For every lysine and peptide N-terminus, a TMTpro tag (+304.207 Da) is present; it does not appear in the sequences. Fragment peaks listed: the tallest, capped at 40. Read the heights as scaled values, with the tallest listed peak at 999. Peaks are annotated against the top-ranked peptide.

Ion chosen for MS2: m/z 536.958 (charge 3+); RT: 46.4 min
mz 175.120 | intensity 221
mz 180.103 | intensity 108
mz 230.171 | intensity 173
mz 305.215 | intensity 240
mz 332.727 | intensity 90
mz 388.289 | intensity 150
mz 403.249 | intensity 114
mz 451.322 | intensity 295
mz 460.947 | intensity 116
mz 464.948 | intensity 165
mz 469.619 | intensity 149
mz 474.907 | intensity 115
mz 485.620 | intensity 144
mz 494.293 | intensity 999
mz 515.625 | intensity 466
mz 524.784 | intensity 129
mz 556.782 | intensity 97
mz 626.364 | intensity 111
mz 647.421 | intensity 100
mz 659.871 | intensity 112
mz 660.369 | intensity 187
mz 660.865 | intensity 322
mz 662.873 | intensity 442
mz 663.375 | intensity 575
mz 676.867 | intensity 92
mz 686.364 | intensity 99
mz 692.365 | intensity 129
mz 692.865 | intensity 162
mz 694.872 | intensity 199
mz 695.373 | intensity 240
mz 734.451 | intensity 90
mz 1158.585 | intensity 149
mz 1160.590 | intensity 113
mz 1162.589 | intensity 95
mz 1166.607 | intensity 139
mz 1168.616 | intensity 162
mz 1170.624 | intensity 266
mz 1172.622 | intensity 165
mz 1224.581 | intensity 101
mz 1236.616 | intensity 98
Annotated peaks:
| m/z | ion |
|---|---|
| 451.322 | y1 |
| 332.727 | y3^2 |
| 647.421 | y3-NH3 |
| 734.451 | y4-NH3 |
| 515.625 | precursor-CH4SO^3 |
| 305.215 | intact tag |
Candidates:
- M[Oxidation]M[Oxidation]MQSGRK (40%)
- M[Oxidation]MM[Oxidation]QSGRK (25%)
- MM[Oxidation]M[Oxidation]QSGRK (25%)
The peaks do not settle the modification site.

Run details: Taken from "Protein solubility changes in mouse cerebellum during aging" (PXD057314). The sample was obtained from Mus musculus. Sample conditions: run type: fraction series; material: cerebellum; fraction: 30. Digestion protease: trypsin. The fragmentation method was HCD, and the measurements were made on Orbitrap Exploris 480.